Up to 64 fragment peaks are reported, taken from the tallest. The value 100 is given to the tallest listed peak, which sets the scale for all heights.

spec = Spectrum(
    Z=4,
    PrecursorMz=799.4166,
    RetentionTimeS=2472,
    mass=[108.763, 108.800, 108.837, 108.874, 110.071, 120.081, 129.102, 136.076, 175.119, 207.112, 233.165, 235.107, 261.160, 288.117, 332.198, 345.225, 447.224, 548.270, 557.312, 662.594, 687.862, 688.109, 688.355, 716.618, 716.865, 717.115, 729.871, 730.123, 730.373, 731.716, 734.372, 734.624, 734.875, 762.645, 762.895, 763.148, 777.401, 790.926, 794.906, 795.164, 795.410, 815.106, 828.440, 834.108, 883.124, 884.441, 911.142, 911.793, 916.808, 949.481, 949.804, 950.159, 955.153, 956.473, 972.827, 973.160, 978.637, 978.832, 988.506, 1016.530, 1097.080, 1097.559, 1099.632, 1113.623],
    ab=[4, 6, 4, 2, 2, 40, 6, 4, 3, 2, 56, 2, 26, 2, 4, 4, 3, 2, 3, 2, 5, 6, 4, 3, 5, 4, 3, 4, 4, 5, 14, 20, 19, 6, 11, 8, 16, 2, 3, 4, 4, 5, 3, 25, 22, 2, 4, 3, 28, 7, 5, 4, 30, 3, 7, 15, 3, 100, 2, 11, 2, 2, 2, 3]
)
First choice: FLADTFGLHSLSTGSLLRREVESCTELGR
Probability: 0.90
PTMs: none
Explained intensity: 80%
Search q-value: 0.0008
Measured neutral mass: 3193.637 Da
Stretches of unproven order: S10-E26
Assigned peaks:
  175.12 y(1)
  345.23 y(3)
  1097.08 y(20) 2+
  731.72 y(20) 3+
  777.40 y(21) 3+
  815.11 y(22) 3+
  834.11 y(23) 3+
  883.12 y(24) 3+
  916.81 y(25) 3+
  955.15 y(26) 3+
  716.62 y(26) 4+
  978.83 y(27) 3+
  734.37 y(27) 4+
  1016.53 y(28) 3+
  762.65 y(28) 4+
  261.16 b(2)
  332.20 b(3)
  447.22 b(4)
  548.27 b(5)
  988.51 b(27) 3+
  557.31 y(5)-H2O
  233.17 a(2)
  794.91 precursor-H2O 4+
  795.16 precursor-NH3 4+
  288.12 int ADT
  110.07 immonium H
  120.08 immonium F
  716.87 y(26) 4+ isotope
  717.12 y(26) 4+ 2nd isotope
  734.62 y(27) 4+ isotope
  734.88 y(27) 4+ 2nd isotope
  762.90 y(28) 4+ isotope
  763.15 y(28) 4+ 2nd isotope
  795.41 precursor-NH3 4+ isotope

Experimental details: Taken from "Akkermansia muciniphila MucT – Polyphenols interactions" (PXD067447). The sample was sourced from Akkermansia muciniphila ATCC BAA-835. Recorded for this sample: strain: MucT (ATCC BAA-835); material: cells; medium: basal medium; treatment: vehicle control; time: 21 h. Proteins were subjected to digestion with trypsin. Instrument: Orbitrap Exploris 480 (fragmentation by HCD).